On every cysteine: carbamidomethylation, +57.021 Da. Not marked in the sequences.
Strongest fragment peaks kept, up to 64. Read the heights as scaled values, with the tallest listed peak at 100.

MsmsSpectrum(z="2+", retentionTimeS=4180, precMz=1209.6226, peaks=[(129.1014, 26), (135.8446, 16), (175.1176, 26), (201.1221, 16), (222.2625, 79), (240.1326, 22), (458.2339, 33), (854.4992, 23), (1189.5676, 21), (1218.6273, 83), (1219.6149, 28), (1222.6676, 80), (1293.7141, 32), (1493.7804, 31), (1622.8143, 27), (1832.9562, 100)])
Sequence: EKEAQPLEAEAPGVDLGILPEGR (high, 90%)
Share of listed intensity explained: 58% | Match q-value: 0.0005 | Protein match: Protein Niban 1 (Niban1, Q3UW53) | Organism: Mus musculus | Precursor neutral mass: 2417.231 Da | Residues the ladder does not order: E1-Q5, P6-L7, A9-E10, P12-D15, L16-L19, P20-G22
Peak annotations: 175.1176 = y1; 240.1326 = b2-H2O; 458.2339 = y4; 854.4992 = y8; 1222.6676 = y12; 1293.7141 = y13; 1493.7804 = y15; 1622.8143 = y16; 1832.9562 = y18

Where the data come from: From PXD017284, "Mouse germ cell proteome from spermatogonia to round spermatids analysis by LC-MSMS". The sample comes from Mus musculus. Conditions of this sample: material: male germ cells; fraction: fraction 1. Peptides were produced with trypsin as the protease. Spectra were acquired by HCD fragmentation; the instrument was Q Exactive HF.